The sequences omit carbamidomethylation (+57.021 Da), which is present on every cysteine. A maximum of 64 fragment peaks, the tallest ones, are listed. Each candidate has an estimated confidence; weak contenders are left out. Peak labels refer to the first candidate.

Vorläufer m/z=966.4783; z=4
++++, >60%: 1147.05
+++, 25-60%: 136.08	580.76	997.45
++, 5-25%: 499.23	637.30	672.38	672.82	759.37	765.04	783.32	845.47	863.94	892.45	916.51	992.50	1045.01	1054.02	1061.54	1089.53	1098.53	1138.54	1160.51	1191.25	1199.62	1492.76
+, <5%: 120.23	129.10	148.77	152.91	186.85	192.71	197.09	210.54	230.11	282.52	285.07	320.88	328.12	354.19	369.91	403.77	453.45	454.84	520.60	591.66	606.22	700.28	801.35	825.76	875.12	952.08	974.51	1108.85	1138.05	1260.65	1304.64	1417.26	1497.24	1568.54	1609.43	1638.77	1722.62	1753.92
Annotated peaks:
| m/z | ion |
|---|---|
| 1147.05 | y20^2+ |
| 997.45 | b10 |
| 136.08 | imm. Y |
| 1160.51 | b11 |
| 1138.54 | y20-NH3^2+ |
| 1098.53 | y19^2+ |
| 765.04 | y20^3+ |
| 1061.54 | y8 |
| 845.47 | y6 |
| 992.50 | y17^2+ |
| 863.94 | y14^2+ |
| 892.45 | y15^2+ |
| 783.32 | b8-H2O |
| 1089.53 | y19-H2O^2+ |
| 1492.76 | y12 |
| 974.51 | y7 |
| 700.28 | b7 |
| 1138.05 | y20-H2O^2+ |
Interpretation: SPEEGAETPVYLALLPPDAEGPHGQFVSEKRVEQW
Assignment confidence: 90%
Other contenders: none
Calculated mass: 3861.8850 Da; Explained intensity: 56%; Taxon: Homo sapiens; Neutral mass: 3861.884 Da; Stretches of unproven order: S1-E7, T8-V10, L12-L15, P17-D18, A19-E20, P22-H23, G24-V27, K30-W35

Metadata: This one is from Homo sapiens. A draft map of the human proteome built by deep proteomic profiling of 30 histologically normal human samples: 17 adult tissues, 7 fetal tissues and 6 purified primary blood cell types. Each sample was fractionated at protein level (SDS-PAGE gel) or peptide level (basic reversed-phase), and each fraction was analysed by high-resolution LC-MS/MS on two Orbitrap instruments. Conditions of this sample: clinical group: histologically normal; time: fetal; material: ovary; extract: basic reversed-phase peptide fractionation; method: basic reversed-phase fractionation, LTQ Orbitrap Elite; fraction: 23. These are HCD spectra.